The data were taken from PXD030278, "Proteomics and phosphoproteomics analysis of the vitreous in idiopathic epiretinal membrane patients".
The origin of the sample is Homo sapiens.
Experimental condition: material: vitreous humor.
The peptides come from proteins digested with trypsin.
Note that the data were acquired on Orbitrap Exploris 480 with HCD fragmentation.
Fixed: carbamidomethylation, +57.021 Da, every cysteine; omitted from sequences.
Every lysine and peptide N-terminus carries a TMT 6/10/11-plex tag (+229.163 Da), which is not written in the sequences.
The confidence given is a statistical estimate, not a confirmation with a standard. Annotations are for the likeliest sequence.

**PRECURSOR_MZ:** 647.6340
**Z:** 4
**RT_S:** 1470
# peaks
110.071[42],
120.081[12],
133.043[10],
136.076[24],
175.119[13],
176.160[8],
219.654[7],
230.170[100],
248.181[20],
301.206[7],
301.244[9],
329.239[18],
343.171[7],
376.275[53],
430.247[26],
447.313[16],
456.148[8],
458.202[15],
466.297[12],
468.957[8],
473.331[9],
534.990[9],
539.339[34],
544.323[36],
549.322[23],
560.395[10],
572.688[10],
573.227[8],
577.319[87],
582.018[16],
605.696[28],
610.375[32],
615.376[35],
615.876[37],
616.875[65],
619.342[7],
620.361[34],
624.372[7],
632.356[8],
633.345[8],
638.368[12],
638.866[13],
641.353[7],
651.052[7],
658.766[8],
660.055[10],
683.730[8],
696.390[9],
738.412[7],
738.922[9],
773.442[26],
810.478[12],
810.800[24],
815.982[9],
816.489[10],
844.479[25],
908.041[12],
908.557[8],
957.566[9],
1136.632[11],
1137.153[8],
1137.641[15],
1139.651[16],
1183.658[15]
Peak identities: {"376.275": "y1", "539.339": "y2", "610.375": "y3", "773.442": "y4", "844.479": "y5", "957.566": "y6", "1183.658": "y8", "468.957": "b6+++", "815.982": "b8++", "544.323": "b8+++", "582.018": "b9+++", "908.041": "b10++", "605.696": "b10+++", "660.055": "b11+++", "683.730": "b12+++", "133.043": "Imm-C(cam)", "136.076": "Imm-Y", "230.170": "intact tag", "816.489": "b8++ M+1"}
Call: KQTACKPEIAYAYK (prob. 0.99)
Modifications: only the fixed ones | Chemical formula: C107[13C]16H199N23[15N]4O30S | Calculated monoisotopic mass: 2586.5015 Da | Precursor mass error: +2.1 ppm | Explained intensity: 38% | Cleavages seen: 7 of 13 | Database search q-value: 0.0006 | From protein: Complement C5 (C5, P01031) | Location: 1549-1562 | Organism: Homo sapiens | Measured neutral mass: 2586.507 Da | Order not fixed by the main ion series: K1-K6, P7-E8